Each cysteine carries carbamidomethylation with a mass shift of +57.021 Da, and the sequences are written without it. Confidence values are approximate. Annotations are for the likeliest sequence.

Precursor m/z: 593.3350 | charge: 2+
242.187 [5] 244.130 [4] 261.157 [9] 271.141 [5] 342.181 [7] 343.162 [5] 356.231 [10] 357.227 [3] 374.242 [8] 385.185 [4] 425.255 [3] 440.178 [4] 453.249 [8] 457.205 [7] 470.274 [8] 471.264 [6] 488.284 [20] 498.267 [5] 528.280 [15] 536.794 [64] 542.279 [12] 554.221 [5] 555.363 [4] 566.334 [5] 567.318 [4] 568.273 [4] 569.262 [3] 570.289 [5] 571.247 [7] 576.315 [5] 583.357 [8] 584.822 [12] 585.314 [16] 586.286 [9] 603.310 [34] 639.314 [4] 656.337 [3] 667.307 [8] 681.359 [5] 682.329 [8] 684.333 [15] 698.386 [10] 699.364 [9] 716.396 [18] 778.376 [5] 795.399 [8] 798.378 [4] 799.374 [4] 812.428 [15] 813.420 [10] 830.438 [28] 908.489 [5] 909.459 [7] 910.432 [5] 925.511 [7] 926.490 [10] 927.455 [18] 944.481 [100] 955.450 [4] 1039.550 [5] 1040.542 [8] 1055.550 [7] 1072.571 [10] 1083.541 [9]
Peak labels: 261.157 y2+ +NK, 374.242 y3+ +L, 488.284 y4+ +N, 603.310 y5+ +D, 716.396 y6+ +I, 830.438 y7+ +N, 944.481 y8+ +N, 1072.571 y9+ +K, 536.794 y9++, 242.187 b2+ +IK, 356.231 b3+ +N, 470.274 b4+ +N, 583.357 b5+ +I, 698.386 b6+ +D, 812.428 b7+ +N, 925.511 b8+ +L, 1039.550 b9+ +N, 244.130 y2-NH3+, 586.286 y5-NH3+, 699.364 y6-NH3+, 813.420 y7-NH3+, 927.455 y8-NH3+, 1055.550 y9-NH3+, 528.280 y9-NH3++, 453.249 b4-NH3+, 566.334 b5-NH3+, 681.359 b6-NH3+, 795.399 b7-NH3+, 908.489 b8-NH3+, 555.363 a5+, 584.822 p-NH3++, 342.181 int NNI, 343.162 int NID, 457.205 int NNID
ID: IKNNIDNLNK, 0.99
Modifications: none | Monoisotopic mass: 1184.6513 Da | Precursor error: +3.5 ppm | Intensity explained: 73% | Cleavages seen: 9 of 9 | Residues whose order the peaks leave open: none

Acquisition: organism=Adineta vaga. Experimental condition: material: whole animal soluble protein extract. Proteolysis: trypsin. Source instrument: timsTOF Pro.